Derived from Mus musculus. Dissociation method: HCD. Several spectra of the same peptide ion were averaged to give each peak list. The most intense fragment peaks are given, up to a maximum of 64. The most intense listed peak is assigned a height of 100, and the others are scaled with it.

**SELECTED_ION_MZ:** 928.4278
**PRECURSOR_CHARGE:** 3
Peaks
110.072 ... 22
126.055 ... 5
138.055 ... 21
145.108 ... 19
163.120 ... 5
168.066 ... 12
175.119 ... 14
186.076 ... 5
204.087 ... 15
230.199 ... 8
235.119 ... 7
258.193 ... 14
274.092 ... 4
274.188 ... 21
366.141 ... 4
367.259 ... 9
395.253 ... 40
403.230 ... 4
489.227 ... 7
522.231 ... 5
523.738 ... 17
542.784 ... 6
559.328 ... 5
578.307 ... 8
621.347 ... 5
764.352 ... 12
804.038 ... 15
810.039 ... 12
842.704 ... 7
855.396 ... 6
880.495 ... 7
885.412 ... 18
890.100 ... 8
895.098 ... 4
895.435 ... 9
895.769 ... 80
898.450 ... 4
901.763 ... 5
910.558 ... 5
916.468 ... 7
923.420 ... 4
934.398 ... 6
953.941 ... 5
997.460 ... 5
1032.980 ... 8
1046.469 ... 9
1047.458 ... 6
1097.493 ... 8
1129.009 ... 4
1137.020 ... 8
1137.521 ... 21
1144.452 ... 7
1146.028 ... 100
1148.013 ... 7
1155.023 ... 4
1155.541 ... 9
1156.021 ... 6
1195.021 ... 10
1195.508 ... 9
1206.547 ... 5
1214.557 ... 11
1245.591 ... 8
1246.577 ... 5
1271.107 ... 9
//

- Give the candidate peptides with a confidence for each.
  #1 [iTRAQ4plex]-IHPEASHPAAIQQDS[Phospho]C[Carbamidomethyl]EEREVR	0.99

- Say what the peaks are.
  - 110.072: Imm-H
- 145.108: tag ion
- 175.119: y1
- 230.199: a1
- 235.119: internal-HP
- 258.193: b1
- 274.188: y2
- 367.259: a2
- 395.253: b2
- 403.230: y3
- 489.227: y7^2
- 522.231: internal-PEASH
- 523.738: y8-H3PO4^2
- 542.784: b9^2
- 559.328: y4
- 578.307: b10^2
- 621.347: b4
- 842.704: y21^3
- 885.412: y15-H3PO4^2
- 895.769: precursor-H3PO4^3
- 898.450: b7-H2O
- 916.468: b7
- 934.398: y15^2
- 953.941: y16-H3PO4^2
- 997.460: y17-H3PO4^2
- 1032.980: y18-H3PO4^2
- 1046.469: y17^2
- 1097.493: y19-H3PO4^2
- 1144.452: y8
- 1146.028: y20-H3PO4^2
- 1195.021: y20^2
- 1195.508: y20^2 isotope
- 1206.547: b20-H3PO4^2
- 1214.557: y21-H3PO4^2